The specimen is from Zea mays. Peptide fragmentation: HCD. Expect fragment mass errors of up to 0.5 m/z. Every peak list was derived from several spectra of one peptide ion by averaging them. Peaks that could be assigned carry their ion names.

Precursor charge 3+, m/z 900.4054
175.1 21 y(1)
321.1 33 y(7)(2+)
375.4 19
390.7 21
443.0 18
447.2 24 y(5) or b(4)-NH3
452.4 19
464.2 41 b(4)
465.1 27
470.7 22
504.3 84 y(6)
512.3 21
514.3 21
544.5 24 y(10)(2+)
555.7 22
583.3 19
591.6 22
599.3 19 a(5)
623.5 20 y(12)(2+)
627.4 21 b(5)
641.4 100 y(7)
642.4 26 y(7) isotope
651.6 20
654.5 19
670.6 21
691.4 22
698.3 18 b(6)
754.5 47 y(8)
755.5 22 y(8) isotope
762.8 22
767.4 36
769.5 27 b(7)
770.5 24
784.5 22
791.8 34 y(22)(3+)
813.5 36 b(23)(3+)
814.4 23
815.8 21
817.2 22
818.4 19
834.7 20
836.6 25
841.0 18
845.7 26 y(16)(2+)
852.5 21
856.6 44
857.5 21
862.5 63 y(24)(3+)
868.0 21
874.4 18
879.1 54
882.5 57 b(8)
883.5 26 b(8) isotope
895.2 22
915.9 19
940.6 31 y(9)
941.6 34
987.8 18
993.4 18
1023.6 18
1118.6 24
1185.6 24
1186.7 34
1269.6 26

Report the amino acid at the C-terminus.
Arginine (R)

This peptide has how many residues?
The peptide is 25 residues long.

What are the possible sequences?
1. DPNHYAALQQSDNSAM(ox)WLHGGAGSR | very high